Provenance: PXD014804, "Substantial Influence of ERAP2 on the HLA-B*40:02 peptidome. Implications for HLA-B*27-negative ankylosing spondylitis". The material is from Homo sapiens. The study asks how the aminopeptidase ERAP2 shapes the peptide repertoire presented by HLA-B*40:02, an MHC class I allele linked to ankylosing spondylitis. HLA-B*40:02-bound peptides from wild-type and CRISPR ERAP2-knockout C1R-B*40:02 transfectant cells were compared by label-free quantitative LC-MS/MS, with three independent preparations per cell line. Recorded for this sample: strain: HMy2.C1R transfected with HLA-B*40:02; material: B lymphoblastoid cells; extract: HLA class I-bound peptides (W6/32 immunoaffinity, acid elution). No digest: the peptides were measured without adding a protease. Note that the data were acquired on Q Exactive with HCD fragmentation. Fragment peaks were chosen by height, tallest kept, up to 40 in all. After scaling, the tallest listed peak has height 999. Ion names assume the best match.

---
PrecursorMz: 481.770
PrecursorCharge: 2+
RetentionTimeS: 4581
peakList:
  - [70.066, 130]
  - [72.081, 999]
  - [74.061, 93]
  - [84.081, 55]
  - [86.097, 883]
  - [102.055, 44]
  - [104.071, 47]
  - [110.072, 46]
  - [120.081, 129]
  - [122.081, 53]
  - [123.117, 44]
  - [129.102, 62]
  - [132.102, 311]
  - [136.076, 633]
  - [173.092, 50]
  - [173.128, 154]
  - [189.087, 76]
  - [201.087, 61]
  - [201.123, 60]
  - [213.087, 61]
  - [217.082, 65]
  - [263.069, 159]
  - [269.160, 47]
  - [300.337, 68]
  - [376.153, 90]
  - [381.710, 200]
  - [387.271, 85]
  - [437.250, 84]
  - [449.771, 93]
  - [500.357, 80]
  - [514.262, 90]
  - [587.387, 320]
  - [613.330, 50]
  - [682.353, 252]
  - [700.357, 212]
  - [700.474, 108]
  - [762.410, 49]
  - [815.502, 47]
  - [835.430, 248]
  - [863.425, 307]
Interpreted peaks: 132.102 -> y1 +L | 387.271 -> y3 +VR | 500.357 -> y4 +I | 587.387 -> y5 +S | 700.474 -> y6 +L | 815.502 -> y7 +D | 263.069 -> b2 +M(ox)D | 376.153 -> b3 +L | 449.771 -> parent-CH4SO^2+ | 173.128 -> int. LS-CO | 201.123 -> int. LS | 72.081 -> Imm-V | 86.097 -> Imm-L/I
ID: M(ox)DLSIVRL
Conf.: confident, 99%
Other contenders: none close
Modified residues: oxidation on M1 | Chemical formula: C41H75N11O13S | Theoretical neutral mass: 961.5267 Da | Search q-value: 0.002 | From protein: Nuclear factor NF-kappa-B p100 subunit (NFKB2, Q00653) | Precursor neutral mass: 961.525 Da